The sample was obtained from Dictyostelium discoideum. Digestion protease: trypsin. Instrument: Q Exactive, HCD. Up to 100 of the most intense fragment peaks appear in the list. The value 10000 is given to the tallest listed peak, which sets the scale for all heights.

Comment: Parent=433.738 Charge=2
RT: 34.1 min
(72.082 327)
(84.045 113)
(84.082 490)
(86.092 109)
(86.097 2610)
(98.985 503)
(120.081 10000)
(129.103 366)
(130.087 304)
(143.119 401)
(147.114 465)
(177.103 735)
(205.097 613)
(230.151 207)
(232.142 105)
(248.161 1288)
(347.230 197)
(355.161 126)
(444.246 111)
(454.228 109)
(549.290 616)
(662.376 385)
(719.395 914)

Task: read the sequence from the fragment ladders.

The 2+ precursor ion, m/z 433.738, has neutral mass 865.461 Da.

y series, C-terminal end first, starting from the mass of water plus a proton (19.018):
y1 147.114: +128.096 = K
y2 248.161: +101.047 = T
y3 347.230: +99.069 = V
y5 549.290: +202.060 = tentatively A + M, or C + V, or D + S, order unknown
y6 662.376: +113.086 = L/I
y7 719.395: +57.019 = G
MH+ minus the last y ion: 147.07 = F

Result: FGL{202.060}VTK, incomplete where a mass is shown. Read L as L or I.

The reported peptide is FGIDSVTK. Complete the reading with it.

- DS: calculated 202.059, observed 202.060
Whole peptide: calculated 865.455 Da, measured 865.461.

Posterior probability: 99%
Peak labels:
120.08 imm F
86.10 imm L/I
248.16 y2
719.40 y7
177.10 a2
549.29 y5
205.10 b2
84.08 imm K-NH3
147.11 y1
662.38 y6
129.10 y1-H2O
72.08 imm V
130.09 y1-NH3
230.15 y2-H2O
347.23 y3